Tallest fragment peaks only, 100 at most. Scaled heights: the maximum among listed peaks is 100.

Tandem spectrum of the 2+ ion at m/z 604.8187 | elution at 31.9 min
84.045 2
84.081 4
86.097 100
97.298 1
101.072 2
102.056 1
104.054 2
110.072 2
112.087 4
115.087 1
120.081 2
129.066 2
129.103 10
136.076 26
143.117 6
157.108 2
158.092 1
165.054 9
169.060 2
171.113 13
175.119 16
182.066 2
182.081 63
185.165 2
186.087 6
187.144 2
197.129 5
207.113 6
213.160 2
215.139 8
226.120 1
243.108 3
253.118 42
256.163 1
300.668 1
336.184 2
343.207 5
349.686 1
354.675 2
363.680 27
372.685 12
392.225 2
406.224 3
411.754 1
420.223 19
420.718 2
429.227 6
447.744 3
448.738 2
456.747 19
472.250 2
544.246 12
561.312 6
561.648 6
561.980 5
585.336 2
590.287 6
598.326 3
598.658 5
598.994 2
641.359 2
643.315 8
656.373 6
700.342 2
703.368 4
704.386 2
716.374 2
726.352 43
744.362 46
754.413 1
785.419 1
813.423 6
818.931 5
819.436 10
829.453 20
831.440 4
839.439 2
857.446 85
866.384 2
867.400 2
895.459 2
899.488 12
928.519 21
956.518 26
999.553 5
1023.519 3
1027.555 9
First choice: RQGSDVTLVAY, probability 99%
Molecular formula: C52H85N15O18
Error: +2.6 ppm
Bond coverage: 6 of 10
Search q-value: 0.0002
Protein match: Pyruvate dehydrogenase E1 component subunit beta (CCNA_01800, A0A0H3C950)
Residues: 324-334
Observed mass: 1207.623 Da
Peptide ends: one end was not made by the enzyme
Residues whose order the peaks leave open: R1-D5
Assigned peaks:
  86.097 immonium L/I
  857.446 b8
  182.081 y1
  744.362 b7
  726.352 b7-H2O
  253.118 y2
  363.680 b7-H2O++
  956.518 b9
  136.076 immonium Y
  928.519 a9
  829.453 a8
  420.223 b8-H2O++
  171.113 VA internal
  544.246 b5
  372.685 b7++
  1027.555 b10
  643.315 b6
  215.139 TL internal
  143.117 VA-CO internal
  186.087 QG internal
  999.553 a10
  197.129 TL-H2O internal
  112.087 immonium R-NH3
  420.718 b8-NH3++
  187.144 TL-CO internal
  84.045 immonium Q-NH3
  213.160 LV internal
  101.072 immonium Q
  185.165 LV-CO internal
  839.439 b8-H2O
  158.092 QG-CO internal

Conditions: The sample was obtained from Caulobacter vibrioides. Recorded for this sample: strain: NA1000 derivative; material: cells; extract: anti-FLAG co-immunoprecipitation after formaldehyde crosslinking. Digest: trypsin. Acquired on Q Exactive Plus with HCD.